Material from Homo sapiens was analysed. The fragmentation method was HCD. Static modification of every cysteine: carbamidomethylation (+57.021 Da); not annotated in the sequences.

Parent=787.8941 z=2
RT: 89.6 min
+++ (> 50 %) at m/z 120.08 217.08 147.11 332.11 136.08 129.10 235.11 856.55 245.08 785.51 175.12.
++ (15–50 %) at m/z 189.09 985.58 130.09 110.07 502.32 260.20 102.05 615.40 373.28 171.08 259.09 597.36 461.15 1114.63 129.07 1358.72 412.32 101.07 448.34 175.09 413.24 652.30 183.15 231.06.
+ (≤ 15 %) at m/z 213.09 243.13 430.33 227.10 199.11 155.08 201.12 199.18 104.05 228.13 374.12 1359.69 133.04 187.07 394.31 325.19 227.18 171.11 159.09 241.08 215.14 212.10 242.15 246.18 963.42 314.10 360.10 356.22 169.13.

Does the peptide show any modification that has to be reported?
Modifications to report: none.

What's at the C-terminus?
K, that is, lysine.

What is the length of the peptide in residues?
14 amino acid residues.

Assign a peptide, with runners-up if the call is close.
TDDEEEAGLLELLK
Reliability: very high

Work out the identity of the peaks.
102.05 → E immonium
129.10 → y1-18
130.09 → y1-17
147.11 → y1
189.09 → a2
217.08 → b2
242.15 → internal-AGL
260.20 → y2
314.10 → b3-18
332.11 → b3
356.22 → internal-LLE
373.28 → y3
374.12 → internal-DEE
413.24 → internal-GLLE
461.15 → b4
502.32 → y4
615.40 → y5
785.51 → y7
856.55 → y8
985.58 → y9
1114.63 → y10
1358.72 → y12

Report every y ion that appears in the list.
y1, y2, y3, y4, y5, y7, y8, y9, y10 and y12.